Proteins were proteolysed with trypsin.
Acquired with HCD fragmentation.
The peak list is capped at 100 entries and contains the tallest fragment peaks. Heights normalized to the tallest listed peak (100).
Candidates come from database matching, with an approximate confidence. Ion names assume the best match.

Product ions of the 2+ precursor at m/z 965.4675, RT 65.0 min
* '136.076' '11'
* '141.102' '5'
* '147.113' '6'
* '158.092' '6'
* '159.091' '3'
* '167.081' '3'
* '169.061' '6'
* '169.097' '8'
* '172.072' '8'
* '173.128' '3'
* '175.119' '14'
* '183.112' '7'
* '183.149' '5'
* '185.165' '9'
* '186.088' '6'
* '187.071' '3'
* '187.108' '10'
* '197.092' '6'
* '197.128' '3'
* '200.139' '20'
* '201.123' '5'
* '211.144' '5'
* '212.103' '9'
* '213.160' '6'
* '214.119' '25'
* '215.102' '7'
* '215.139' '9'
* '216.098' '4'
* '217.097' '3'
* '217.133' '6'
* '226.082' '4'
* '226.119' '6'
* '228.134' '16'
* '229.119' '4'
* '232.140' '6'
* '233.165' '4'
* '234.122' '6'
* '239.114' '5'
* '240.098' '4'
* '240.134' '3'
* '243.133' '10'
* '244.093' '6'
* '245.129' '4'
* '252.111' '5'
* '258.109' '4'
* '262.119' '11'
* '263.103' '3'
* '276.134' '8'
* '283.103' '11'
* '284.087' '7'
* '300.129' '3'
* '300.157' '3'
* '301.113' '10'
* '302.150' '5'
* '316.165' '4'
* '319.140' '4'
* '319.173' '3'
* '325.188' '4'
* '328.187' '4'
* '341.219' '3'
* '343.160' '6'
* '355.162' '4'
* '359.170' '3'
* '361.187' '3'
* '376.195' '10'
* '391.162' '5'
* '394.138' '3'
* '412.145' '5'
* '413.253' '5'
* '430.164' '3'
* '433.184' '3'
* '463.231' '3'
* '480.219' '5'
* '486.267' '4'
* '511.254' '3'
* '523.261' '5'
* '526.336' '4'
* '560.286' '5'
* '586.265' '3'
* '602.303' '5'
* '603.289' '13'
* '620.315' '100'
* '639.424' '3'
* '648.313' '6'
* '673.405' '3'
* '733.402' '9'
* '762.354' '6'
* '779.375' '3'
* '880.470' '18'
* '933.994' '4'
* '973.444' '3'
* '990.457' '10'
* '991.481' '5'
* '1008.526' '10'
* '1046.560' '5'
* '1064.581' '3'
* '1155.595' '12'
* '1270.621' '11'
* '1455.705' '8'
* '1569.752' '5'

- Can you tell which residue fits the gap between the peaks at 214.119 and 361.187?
  It works out to 147.068, which fits phenylalanine (F) (residue mass 147.068).

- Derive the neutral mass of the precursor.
  Applying (m/z − 1.00728) × 2 yields 1928.920 Da.

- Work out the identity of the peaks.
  [(175.119, "y1 +R"), (232.140, "y2 +G"), (319.173, "y3 +S"), (376.195, "y4 +G"), (523.261, "y5 +F"), (620.315, "y6 +P"), (733.402, "y7 +I"), (880.470, "y8 +F"), (1008.526, "y9 +Q"), (1155.595, "y10 +F"), (1270.621, "y11 +D"), (1455.705, "y13 +GQ"), (1569.752, "y14 +N"), (214.119, "b2 +VN"), (361.187, "b3 +F"), (158.092, "y1-NH3"), (302.150, "y3-NH3"), (359.170, "y4-NH3"), (602.303, "y6-H2O"), (603.289, "y6-NH3"), (197.092, "b2-NH3"), (300.129, "int(NGQ)"), (301.113, "int(GQD)"), (319.140, "int(FNG)"), (391.162, "int(QDF)"), (433.184, "int(NFNG)")]

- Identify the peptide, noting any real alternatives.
  VNFNGQDFQFIPFGSGR
Match confidence: almost certain

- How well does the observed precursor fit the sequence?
  The calculated m/z is 965.4657, so the error is +1.8 ppm.

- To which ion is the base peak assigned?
  The ion at m/z 620.315 is y6, corresponding to the last 6 residues (PFGSGR), charge 1+.

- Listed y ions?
  y1, y2, y3, y4, y5, y6, y7, y8, y9, y10, y11, y13 and y14.

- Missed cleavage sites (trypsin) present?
  There are none.